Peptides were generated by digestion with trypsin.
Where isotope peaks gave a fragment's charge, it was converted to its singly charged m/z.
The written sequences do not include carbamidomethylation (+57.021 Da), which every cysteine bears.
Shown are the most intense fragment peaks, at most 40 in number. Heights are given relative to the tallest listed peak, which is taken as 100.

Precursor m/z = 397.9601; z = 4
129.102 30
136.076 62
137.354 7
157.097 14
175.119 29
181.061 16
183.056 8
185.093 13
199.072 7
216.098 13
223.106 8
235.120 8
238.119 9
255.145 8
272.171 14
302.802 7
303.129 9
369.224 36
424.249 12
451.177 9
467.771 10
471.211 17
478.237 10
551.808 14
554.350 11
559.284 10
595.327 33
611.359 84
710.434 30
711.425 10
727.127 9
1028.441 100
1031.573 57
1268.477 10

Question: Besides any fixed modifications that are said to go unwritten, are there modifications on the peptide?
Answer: No, there is none to report.

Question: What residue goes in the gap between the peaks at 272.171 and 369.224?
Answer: The gap equals 97.053 and corresponds to proline (P), which has a residue mass of 97.053.

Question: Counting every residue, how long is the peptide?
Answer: Residue count: 16.

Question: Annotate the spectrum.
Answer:
175.119,y1
272.171,y2
369.224,y3
611.359,y6
710.434,y7
424.249,y8++
467.771,y9++
1031.573,y10
551.808,y11++
595.327,y12++
216.098,b2
303.129,b3
255.145,y2-NH3
199.072,b2-NH3
129.102,int(VG-CO)
157.097,int(VG)
185.093,int(SP)
478.237,int(PSHVG)

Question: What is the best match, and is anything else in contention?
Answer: SQSPSAPSHVGGKPPR
Confidence: 99%
Not ruled out: nothing close